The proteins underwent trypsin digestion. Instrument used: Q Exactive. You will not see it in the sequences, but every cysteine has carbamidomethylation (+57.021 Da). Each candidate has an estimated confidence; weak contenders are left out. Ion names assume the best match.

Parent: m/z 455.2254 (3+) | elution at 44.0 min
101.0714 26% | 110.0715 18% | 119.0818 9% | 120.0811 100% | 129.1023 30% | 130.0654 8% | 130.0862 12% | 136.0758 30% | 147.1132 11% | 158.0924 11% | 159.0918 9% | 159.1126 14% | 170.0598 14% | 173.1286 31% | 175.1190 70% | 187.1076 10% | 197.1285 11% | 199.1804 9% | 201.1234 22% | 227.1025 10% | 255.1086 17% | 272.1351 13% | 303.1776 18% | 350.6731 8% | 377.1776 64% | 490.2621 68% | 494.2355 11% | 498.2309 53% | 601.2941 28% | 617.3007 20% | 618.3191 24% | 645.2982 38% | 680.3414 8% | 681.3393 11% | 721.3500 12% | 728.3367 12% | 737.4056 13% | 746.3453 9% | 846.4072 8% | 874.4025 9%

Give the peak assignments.
imm. F at 120.08; y1 at 175.12; y4 at 490.26; y3 at 377.18; b4 at 498.23; b5 at 645.30; int. LS-CO at 173.13; y5-NH3 at 601.29; imm. Q at 101.07; y5 at 618.32; int. LS at 201.12; a5 at 617.30; b2-NH3 at 255.11; b2 at 272.14; b6-H2O at 728.34; y1-NH3 at 158.09; int. PE at 227.10; b6 at 746.35; b7 at 874.40; a7 at 846.41

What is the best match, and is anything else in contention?
DRPEFTQLSDR (99%)